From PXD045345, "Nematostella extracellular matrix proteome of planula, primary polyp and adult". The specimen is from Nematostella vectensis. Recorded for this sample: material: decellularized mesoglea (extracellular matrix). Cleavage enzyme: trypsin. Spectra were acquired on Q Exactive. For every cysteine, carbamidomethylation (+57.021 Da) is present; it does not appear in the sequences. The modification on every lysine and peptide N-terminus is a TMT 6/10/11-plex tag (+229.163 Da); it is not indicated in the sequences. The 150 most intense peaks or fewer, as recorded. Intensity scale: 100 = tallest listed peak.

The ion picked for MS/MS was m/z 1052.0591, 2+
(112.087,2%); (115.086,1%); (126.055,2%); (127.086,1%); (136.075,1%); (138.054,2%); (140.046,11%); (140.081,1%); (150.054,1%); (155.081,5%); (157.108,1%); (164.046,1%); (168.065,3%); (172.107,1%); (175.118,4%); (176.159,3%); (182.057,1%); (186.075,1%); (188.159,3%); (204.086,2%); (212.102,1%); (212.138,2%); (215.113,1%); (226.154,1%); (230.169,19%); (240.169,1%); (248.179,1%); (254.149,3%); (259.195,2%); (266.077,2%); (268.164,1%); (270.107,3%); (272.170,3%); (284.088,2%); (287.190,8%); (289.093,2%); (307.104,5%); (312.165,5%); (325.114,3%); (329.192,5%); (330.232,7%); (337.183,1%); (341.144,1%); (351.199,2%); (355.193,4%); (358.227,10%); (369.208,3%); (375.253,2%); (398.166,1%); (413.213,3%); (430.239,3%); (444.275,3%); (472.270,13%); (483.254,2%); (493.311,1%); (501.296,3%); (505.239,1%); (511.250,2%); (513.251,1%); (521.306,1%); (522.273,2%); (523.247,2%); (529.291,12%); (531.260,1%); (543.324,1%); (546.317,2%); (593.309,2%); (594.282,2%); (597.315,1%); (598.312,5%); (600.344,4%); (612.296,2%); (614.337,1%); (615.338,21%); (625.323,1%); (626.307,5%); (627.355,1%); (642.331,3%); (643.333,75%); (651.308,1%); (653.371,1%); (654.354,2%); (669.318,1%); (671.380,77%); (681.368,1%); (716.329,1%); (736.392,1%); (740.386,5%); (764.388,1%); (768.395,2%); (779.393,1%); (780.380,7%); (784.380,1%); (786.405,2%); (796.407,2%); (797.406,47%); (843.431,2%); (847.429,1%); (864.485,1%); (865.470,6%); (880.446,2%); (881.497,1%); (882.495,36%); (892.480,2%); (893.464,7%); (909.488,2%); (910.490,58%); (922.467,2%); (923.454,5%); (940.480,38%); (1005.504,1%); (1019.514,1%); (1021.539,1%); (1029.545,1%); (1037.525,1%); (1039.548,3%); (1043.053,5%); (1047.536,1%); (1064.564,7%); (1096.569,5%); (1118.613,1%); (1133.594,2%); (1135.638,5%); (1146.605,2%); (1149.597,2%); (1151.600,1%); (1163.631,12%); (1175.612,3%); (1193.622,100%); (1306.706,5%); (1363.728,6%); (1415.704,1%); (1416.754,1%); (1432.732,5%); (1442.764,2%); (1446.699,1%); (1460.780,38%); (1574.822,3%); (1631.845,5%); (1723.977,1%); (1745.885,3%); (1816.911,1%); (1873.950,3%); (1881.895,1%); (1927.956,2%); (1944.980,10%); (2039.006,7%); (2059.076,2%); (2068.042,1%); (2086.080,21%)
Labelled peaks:
112.087 immonium R-NH3
127.086 internal PG-CO
155.081 internal PG
157.108 y1-H2O
175.118 y1
212.102 internal NP
230.169 intact tag
254.149 internal PGV
259.195 a1
268.164 internal PGI
270.107 internal PGD
272.170 y2
287.190 b1
312.165 y3-NH3
329.192 y3
330.232 a2
341.144 internal PGDA
351.199 internal PGVP
358.227 b2
398.166 internal PGDAG
413.213 y4-NH3
430.239 y4
444.275 a3
472.270 b3
501.296 a4
511.250 internal PGDAGL
521.306 internal PGIPGV
523.247 internal PGVPGD
529.291 b4
543.324 y5
597.315 y13 2+
600.344 y6
615.338 a5
625.323 b5-H2O
626.307 b5-NH3
643.333 b5
653.371 y7-H2O
654.354 y7-NH3
671.380 y7
740.386 b6
768.395 y8-H2O
779.393 b7-H2O
780.380 b7-NH3
786.405 y8
797.406 b7
843.431 y9
882.495 a8
892.480 b8-H2O
893.464 b8-NH3
910.490 b8
922.467 y10-H2O
923.454 y10-NH3
940.480 y10
1021.539 y11-H2O
1039.548 y11
1043.053 precursor-H2O 2+
1047.536 b10-NH3
1064.564 b10
1096.569 y12
1135.638 a11
1146.605 b11-NH3
1163.631 b11
1175.612 y13-H2O
1193.622 y13
1306.706 y14
1363.728 y15
1415.704 b14-NH3
1432.732 b14
1442.764 y16-H2O
1460.780 y16
1574.822 y17
1631.845 y18
1745.885 y19
1816.911 y20
Likeliest peptide: GANGNPGIPGVPGDAGLTGPR 0.99
Molecular formula: C87[13C]4H148N27[15N]O29; Monoisotopic mass: 2102.1072 Da; Cleavages seen: 20 of 20; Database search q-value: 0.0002; Protein's organism: Nematostella vectensis; Precursor neutral mass: 2102.104 Da; Stretches of unproven order: none